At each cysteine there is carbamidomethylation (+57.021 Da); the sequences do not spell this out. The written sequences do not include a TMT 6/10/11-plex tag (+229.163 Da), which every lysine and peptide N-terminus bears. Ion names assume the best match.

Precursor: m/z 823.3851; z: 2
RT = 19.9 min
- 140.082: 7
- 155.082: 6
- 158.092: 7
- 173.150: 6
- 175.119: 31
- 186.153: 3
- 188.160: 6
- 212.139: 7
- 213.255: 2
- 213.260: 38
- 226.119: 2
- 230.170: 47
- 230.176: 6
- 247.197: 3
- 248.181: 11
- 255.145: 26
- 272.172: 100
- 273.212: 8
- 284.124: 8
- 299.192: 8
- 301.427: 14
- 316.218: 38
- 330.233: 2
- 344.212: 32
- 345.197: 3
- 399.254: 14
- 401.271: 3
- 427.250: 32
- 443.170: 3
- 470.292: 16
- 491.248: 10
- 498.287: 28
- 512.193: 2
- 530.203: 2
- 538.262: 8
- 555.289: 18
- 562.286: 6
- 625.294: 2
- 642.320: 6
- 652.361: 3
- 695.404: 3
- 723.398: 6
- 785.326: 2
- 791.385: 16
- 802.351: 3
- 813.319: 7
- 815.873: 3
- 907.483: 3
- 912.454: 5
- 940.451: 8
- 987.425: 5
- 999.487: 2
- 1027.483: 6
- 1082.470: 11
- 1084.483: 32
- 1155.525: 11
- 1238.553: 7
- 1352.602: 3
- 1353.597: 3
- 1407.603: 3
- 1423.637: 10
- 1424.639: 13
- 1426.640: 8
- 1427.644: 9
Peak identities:
m/z 175.119: y1
m/z 272.172: y2
m/z 555.289: y5
m/z 642.320: y6
m/z 802.351: y7
m/z 987.425: y10
m/z 1084.483: y11
m/z 1155.525: y12
m/z 344.212: b1
m/z 491.248: b2
m/z 562.286: b3
m/z 158.092: y1-NH3
m/z 255.145: y2-NH3
m/z 538.262: y5-NH3
m/z 625.294: y6-NH3
m/z 785.326: y7-NH3
m/z 1238.553: y13-CH4SO
m/z 427.250: b2-CH4SO
m/z 498.287: b3-CH4SO
m/z 652.361: b5-CH4SO
m/z 723.398: b6-CH4SO
m/z 940.451: b8-CH4SO
m/z 1027.483: b9-CH4SO
m/z 316.218: a1
m/z 791.385: p-CH4SO 2+
m/z 155.082: internal PG
m/z 226.119: internal APG
m/z 284.124: internal PGE
m/z 443.170: internal PGAGC
m/z 530.203: internal PGAGCS
m/z 230.170: cleaved tag
Proposed peptide: NM(+15.99)APGAGCSPGEPR (99%)
Modified residues: oxidation on M2
Molecular formula: C63[13C]4H109N20[15N]O23S2
Theoretical neutral mass: 1644.7551 Da
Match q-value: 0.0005
Protein match: 182 kDa tankyrase-1-binding protein (Tnks1bp1, P58871)
Protein's organism: Mus musculus
Measured neutral mass: 1644.756 Da
Residues whose order the peaks leave open: G5-G7, P10-E12

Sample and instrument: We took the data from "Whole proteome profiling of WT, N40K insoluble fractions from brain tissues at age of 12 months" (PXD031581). Source species: Mus musculus. Sample conditions: run type: fraction series; material: hippocampus; time: 12 months of age; extract: RIPA-insoluble fraction (8 M urea, 2% SDS); tmt mix: wild type and N40K transgenic; fraction: 32. enzyme=trypsin. Instrument: Q Exactive HF, HCD.